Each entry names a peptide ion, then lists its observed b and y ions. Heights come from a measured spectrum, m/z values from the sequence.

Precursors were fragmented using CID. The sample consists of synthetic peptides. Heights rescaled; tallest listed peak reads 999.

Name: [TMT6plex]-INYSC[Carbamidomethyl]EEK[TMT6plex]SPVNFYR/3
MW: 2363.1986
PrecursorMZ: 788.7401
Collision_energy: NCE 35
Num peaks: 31
338.182 50 y2
343.254 160 b1
441.727 20 y7(2+)
457.297 140 b2
485.251 70 y3
599.294 110 y4
620.361 799 b3
684.877 589 y9(2+)
698.362 40 y5
707.393 110 b4
741.887 460 b8(2+)
749.399 80 y10(2+)
795.415 270 y6
829.414 120 y11(2+)
833.929 30 b10(2+)
867.423 70 b5
872.930 270 y12(2+)
882.447 250 y7
883.463 539 b11(2+)
940.485 599 b12(2+)
954.462 250 y13(2+)
996.466 240 b6
1011.483 999 y14(2+)
1014.019 500 b13(2+)
1095.551 470 b14(2+)
1125.508 240 b7
1239.705 30 y8
1368.747 20 y9
1482.766 10 b8
1569.798 20 b9
1744.853 10 y12

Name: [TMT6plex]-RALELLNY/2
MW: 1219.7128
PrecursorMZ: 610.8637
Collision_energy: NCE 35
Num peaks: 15
182.081 20 y1
296.124 100 y2
350.221 230 b4(2+)
386.271 60 b1
406.763 180 b5(2+)
409.208 20 y3
457.308 20 b2
463.305 549 b6(2+)
520.327 999 b7(2+)
522.292 40 y4
570.393 60 b3
699.435 160 b4
812.519 200 b5
925.603 390 b6
1039.646 70 b7

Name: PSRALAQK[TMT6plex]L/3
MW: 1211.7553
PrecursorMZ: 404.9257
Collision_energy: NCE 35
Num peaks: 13
132.102 45 y1
263.161 91 b5(2+)
298.679 182 b6(2+)
309.213 91 y3(2+)
341.193 45 b3
362.709 363 b7(2+)
489.360 681 y2
514.843 45 y7(2+)
525.314 136 b5
541.338 999 b8(2+)
558.359 409 y8(2+)
596.352 182 b6
617.418 91 y3

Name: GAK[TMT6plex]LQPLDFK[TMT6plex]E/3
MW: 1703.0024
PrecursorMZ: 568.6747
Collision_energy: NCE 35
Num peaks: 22
243.666 20 b3(2+)
300.208 80 b4(2+)
326.697 20 y3(2+)
364.237 509 b5(2+)
384.210 10 y4(2+)
412.763 60 b6(2+)
440.753 10 y5(2+)
469.305 300 b7(2+)
486.324 400 b3
489.279 999 y6(2+)
505.318 150 y2
526.819 130 b8(2+)
553.308 150 y7(2+)
599.408 140 b4
600.353 140 b9(2+)
609.850 20 y8(2+)
652.387 190 y3
727.466 729 b5
767.414 300 y4
778.982 30 b10(2+)
880.498 40 y5
977.551 789 y6

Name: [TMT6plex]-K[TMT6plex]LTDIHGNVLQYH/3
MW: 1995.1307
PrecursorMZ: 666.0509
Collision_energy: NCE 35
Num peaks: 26
319.140 100 y2
401.284 20 b3(2+)
447.199 160 y3
458.797 450 b4(2+)
484.241 40 y8(2+)
515.339 50 b5(2+)
540.783 70 y9(2+)
560.283 480 y4
583.869 180 b6(2+)
587.428 30 b1
598.296 20 y10(2+)
612.379 70 b7(2+)
669.401 100 b8(2+)
700.512 20 b2
705.362 120 y12(2+)
718.935 430 b9(2+)
773.394 20 y6
775.477 440 b10(2+)
830.416 150 y7
839.506 999 b11(2+)
916.587 180 b4
921.038 450 b12(2+)
967.474 30 y8
1029.671 40 b5
1080.558 60 y9
1166.730 20 b6

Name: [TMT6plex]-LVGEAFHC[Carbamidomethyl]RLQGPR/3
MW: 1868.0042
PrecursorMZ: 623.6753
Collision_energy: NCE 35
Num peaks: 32
175.119 20 y1
229.130 40 y4(2+)
272.172 100 y2
285.672 40 y5(2+)
329.193 180 y3
343.254 559 b1
363.722 60 y6(2+)
442.323 380 b2
443.737 220 y7(2+)
457.252 160 y4
492.279 400 b7(2+)
499.344 320 b3
512.267 320 y8(2+)
570.336 679 y5
572.295 300 b8(2+)
585.801 260 y9(2+)
628.387 939 b4
650.345 420 b9(2+)
685.841 140 y11(2+)
699.424 779 b5
706.887 260 b10(2+)
714.352 739 y12(2+)
726.437 60 y6
763.886 979 y13(2+)
770.916 859 b11(2+)
799.427 579 b12(2+)
846.492 959 b6
847.954 999 b13(2+)
886.468 80 y7
983.551 80 b7
1143.582 20 b8
1370.675 40 y11

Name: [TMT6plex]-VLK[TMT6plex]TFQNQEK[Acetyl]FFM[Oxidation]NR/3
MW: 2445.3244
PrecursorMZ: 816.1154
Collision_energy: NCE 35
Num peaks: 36
289.162 30 y2
329.239 190 b1
400.294 180 b3(2+)
436.197 100 y3
442.323 160 b2
450.723 220 y6(2+)
515.245 40 y7(2+)
524.352 200 b5(2+)
579.274 10 y8(2+)
583.266 140 y4
588.381 669 b6(2+)
636.296 10 y9(2+)
645.403 609 b7(2+)
700.325 40 y10(2+)
709.432 290 b8(2+)
730.334 200 y5
773.953 270 b9(2+)
799.581 100 b3
859.006 559 b10(2+)
900.440 330 y6
932.540 999 b11(2+)
1003.012 60 y13(2+)
1006.074 240 b12(2+)
1029.482 250 y7
1047.697 230 b5
1059.554 420 y14(2+)
1079.592 50 b13(2+)
1136.614 310 b14(2+)
1157.541 80 y8
1175.755 110 b6
1271.584 120 y9
1289.798 60 b7
1399.642 70 y10
1417.857 20 b8
1546.899 50 b9
1647.758 20 y12

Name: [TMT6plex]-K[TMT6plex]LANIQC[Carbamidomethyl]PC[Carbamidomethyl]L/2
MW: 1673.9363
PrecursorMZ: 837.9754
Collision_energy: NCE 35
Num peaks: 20
292.133 130 y2
389.185 669 y3
499.842 130 b5(2+)
549.216 350 y4
563.871 480 b6(2+)
587.428 170 b1
643.886 869 b7(2+)
677.275 70 y5
692.413 40 b8(2+)
700.512 140 b2
771.549 270 b3
772.428 849 b9(2+)
790.359 40 y6
885.592 250 b4
904.402 20 y7
975.439 20 y8
998.676 519 b5
1088.523 30 y9
1126.735 899 b6
1286.766 999 b7

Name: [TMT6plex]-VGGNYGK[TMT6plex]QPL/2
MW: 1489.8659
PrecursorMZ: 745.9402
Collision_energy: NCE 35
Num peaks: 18
329.239 50 b1
386.260 20 b2
443.282 10 b3
557.324 40 b4
567.837 190 b7(2+)
581.825 30 y9(2+)
631.867 999 b8(2+)
680.393 210 b9(2+)
714.471 160 y4
720.388 50 b5
771.493 40 y5
777.409 20 b6
934.556 60 y6
1048.599 20 y7
1105.620 50 y8
1134.667 40 b7
1162.642 130 y9
1262.726 70 b8

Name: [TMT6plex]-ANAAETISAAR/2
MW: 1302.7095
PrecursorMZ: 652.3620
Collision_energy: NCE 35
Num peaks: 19
246.156 20 y2
301.207 290 b1
317.193 60 y3
404.225 130 y4
415.250 330 b2
486.287 400 b3
517.309 110 y5
557.324 400 b4
618.357 839 y6
686.367 999 b5
747.400 230 y7
787.415 490 b6
818.437 480 y8
889.474 310 y9
900.499 340 b7
987.531 250 b8
1003.517 659 y10
1058.568 150 b9
1129.605 410 b10

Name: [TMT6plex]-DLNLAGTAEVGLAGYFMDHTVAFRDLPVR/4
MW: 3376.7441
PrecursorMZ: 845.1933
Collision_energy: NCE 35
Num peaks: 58
301.512 20 y7(3+)
345.197 10 b1
371.240 10 y3
378.230 80 y6(2+)
458.281 80 b2
475.925 50 y12(3+)
484.324 330 y4
487.283 10 y8(2+)
568.628 10 y14(3+)
572.324 90 b3
587.341 30 y10(2+)
599.351 30 y5
622.982 40 y15(3+)
641.989 50 y16(3+)
655.870 170 y11(2+)
665.668 70 y17(3+)
685.408 170 b4
703.363 90 y18(3+)
713.383 50 y12(2+)
722.370 70 y19(3+)
755.452 140 y6
756.445 270 b5
778.904 170 y13(2+)
798.407 80 y21(3+)
813.467 300 b6
822.086 50 y22(3+)
852.438 30 y14(2+)
855.769 20 y23(3+)
898.455 40 y25(3+)
902.521 30 y7
914.514 110 b7
927.141 20 b24(3+)
933.970 120 y15(2+)
936.150 30 y26(3+)
962.480 999 y16(2+)
965.483 100 b25(3+)
973.558 30 y8
974.164 20 y27(3+)
985.552 90 b8
997.999 599 y17(2+)
1003.178 50 b26(3+)
1011.859 30 y28(3+)
1035.529 30 b27(3+)
1054.541 180 y18(2+)
1068.551 60 b28(3+)
1072.626 30 y9
1083.052 699 y19(2+)
1103.046 30 b19(2+)
1114.594 110 b9
1132.586 220 y20(2+)
1197.107 150 y21(2+)
1203.104 10 b21(2+)
1213.663 50 b10
1232.626 50 y22(2+)
1270.684 60 b11
1310.733 30 y11
1311.660 40 y24(2+)
1383.768 20 b12

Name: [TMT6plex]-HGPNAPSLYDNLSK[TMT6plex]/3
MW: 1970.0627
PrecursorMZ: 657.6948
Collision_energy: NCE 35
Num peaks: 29
318.177 20 b4(2+)
353.695 70 b5(2+)
367.229 30 b1
376.276 150 y1
402.222 20 b6(2+)
424.251 10 b2
445.738 50 b7(2+)
463.308 629 y2
484.766 20 y6(2+)
502.280 130 b8(2+)
541.308 20 y7(2+)
576.392 140 y3
583.811 180 b9(2+)
584.824 30 y8(2+)
633.351 140 y9(2+)
635.346 100 b4
641.325 250 b10(2+)
668.869 10 y10(2+)
690.435 160 y4
698.346 440 b11(2+)
706.383 170 b5
754.888 999 b12(2+)
774.417 10 y12(2+)
798.404 160 b13(2+)
803.436 40 b6
805.462 150 y5
890.468 20 b7
968.525 70 y6
1003.552 30 b8

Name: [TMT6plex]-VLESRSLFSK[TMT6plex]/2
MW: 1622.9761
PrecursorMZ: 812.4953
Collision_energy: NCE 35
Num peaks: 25
329.239 330 b1
376.276 460 y1
442.323 250 b2
451.269 10 b6(2+)
463.308 390 y2
483.800 20 y6(2+)
507.811 60 b7(2+)
527.316 999 y7(2+)
571.365 639 b3
581.345 80 b8(2+)
591.838 50 y8(2+)
610.376 410 y3
624.861 70 b9(2+)
648.380 140 y9(2+)
658.397 90 b4
723.460 230 y4
814.498 20 b5
901.530 70 b6
966.593 50 y6
1014.615 130 b7
1053.625 649 y7
1161.683 210 b8
1182.668 170 y8
1248.715 220 b9
1295.752 350 y9

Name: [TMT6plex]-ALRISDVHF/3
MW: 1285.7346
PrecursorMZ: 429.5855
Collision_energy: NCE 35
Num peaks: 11
166.086 40 y1
285.700 20 b3(2+)
303.145 30 y2
385.758 10 b5(2+)
402.214 170 y3
414.291 30 b2
443.271 999 b6(2+)
492.806 370 b7(2+)
493.775 240 y8(2+)
561.335 250 b8(2+)
570.393 40 b3